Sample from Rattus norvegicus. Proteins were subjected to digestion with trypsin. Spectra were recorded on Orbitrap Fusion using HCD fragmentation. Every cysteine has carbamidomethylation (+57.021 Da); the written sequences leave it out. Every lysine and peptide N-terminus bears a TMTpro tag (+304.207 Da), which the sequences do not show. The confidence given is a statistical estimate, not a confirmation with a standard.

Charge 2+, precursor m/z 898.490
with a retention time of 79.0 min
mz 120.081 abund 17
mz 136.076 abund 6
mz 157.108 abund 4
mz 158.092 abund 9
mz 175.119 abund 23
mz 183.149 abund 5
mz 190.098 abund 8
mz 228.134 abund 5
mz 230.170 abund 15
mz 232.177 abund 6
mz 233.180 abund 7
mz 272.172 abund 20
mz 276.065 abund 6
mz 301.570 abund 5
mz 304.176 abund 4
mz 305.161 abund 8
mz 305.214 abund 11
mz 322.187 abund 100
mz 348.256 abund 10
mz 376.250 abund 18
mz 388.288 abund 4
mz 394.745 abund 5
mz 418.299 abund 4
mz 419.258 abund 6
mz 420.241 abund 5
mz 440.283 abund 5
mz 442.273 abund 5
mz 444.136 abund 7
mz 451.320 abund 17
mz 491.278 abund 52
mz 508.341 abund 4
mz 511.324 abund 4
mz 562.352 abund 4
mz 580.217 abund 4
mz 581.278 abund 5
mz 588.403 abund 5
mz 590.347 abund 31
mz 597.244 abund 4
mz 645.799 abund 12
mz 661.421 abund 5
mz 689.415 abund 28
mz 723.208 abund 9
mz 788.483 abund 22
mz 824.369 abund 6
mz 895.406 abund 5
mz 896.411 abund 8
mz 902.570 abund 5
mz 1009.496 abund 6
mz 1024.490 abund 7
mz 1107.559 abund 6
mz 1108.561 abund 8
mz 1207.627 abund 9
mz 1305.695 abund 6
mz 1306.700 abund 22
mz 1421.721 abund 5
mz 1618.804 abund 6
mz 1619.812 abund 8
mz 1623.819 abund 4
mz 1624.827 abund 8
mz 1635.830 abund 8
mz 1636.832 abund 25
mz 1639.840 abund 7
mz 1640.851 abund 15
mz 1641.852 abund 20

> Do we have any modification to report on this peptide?
Nope.

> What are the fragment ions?
120.081 [F immonium]; 157.108 [y1-H2O+]; 158.092 [y1-NH3+]; 175.119 [y1+]; 228.134 [int(GAV)]; 276.065 [int(CD)]; 304.176 [y2-H2O+]; 305.161 [y2-NH3+]; 305.214 [cleaved tag]; 322.187 [y2+]; 348.256 [a1+]; 376.250 [b1+]; 491.278 [b2+]; 562.352 [a3+]; 580.217 [y4-NH3+]; 590.347 [b3+]; 597.244 [y4+]; 661.421 [a4+]; 689.415 [b4+]; 788.483 [b5+]; 824.369 [y7+]; 895.406 [y8+]; 1107.559 [y10+]; 1108.561 [y10+ iso1]; 1305.695 [y12+]

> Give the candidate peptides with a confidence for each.
ADVVVLAGAVCDFR (very strong, 99%)

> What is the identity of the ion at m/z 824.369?
Peak at m/z 824.369, assigned y7+: the last 7 residues (GAVCDFR), charge 1+.

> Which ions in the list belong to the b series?
b1, b2, b3, b4 and b5.

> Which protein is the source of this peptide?
2-hydroxyacyl-CoA lyase 2 (Ilvbl, A6K931), residues 384 to 397.